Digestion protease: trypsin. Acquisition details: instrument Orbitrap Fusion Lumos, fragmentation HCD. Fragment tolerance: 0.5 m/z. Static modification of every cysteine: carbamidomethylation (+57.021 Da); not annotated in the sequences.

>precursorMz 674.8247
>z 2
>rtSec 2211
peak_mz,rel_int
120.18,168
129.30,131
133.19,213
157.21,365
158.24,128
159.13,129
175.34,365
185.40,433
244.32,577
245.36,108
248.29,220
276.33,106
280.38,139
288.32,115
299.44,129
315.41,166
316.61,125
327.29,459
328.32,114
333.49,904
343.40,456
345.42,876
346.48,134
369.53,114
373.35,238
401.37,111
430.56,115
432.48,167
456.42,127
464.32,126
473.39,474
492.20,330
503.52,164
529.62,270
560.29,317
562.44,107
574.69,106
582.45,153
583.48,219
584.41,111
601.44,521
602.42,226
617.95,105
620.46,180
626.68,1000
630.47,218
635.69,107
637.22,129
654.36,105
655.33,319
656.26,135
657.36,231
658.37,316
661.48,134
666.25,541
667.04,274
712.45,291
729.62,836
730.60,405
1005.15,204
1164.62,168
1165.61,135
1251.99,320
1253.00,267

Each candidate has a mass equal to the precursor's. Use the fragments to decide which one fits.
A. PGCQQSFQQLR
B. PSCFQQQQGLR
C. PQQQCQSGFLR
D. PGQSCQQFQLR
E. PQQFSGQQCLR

B. Tally of matched b and y ions: 7 for A, 13 for B, 6 for C, 6 for D and 5 for E.

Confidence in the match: secure
Ions assigned: y1 +R = 175.34, y2 +L = 288.32, y4 +QG = 473.39, y5 +Q = 601.44, y6 +Q = 729.62, y9 +CFQ = 1164.62, y10 +S = 1251.99, y10 2+ = 626.68, b2 +PS = 185.40, b4 +CF = 492.20, b5 +Q = 620.46, y4-NH3 = 456.42, a2 = 157.21, a4 = 464.32, b3-H2O or y3-H2O = 327.29, y3 or b3 = 345.42, prec-H2O 2+ = 666.25, immonium F = 120.18, y6 isotope = 730.60, y9 isotope = 1165.61, y10 isotope = 1253.00